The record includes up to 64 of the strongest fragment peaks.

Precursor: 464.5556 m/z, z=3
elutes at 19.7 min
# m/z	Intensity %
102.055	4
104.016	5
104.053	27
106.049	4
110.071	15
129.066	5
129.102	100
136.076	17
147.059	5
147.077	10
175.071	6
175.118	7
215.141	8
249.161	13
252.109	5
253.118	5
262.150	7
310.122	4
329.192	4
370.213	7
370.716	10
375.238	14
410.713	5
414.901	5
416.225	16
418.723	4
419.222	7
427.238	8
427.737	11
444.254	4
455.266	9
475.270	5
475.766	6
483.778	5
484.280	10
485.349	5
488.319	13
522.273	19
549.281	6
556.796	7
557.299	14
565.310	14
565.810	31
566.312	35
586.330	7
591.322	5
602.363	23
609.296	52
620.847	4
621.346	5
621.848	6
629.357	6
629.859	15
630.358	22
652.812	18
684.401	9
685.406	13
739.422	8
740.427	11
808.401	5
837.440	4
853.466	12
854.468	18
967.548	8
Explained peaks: y1 +R = 175.118 | y3 +GP = 329.192 | y4 +S = 416.225 | y6 +GL = 586.330 | y9²⁺ +DRW = 522.273 | y10²⁺ +C(pam) = 609.296 | y11²⁺ +S = 652.812 | b2 +SS = 175.071 | a2 = 147.077
Peptide: SSC(pam)DRWGLSGPR
Confidence in the match: fairly confident, 90%
Could also be: n/a
Molecular formula: C57H90N20O19S
Mass error: +2.7 ppm
Intensity explained: 18%
Backbone bonds with an ion: 7 of 11
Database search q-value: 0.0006
Taxon: Akkermansia muciniphila
Observed mass: 1390.645 Da
Order not fixed by the main ion series: D4-W6, G7-L8, G10-P11

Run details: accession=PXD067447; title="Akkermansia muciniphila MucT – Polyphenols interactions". Sample organism: Akkermansia muciniphila ATCC BAA-835. Sample conditions: strain: MucT (ATCC BAA-835); material: cells; medium: basal medium; treatment: vehicle control; time: 12 h. Enzyme used for proteolysis: trypsin. Instrument: Orbitrap Exploris 480 (fragmentation by HCD).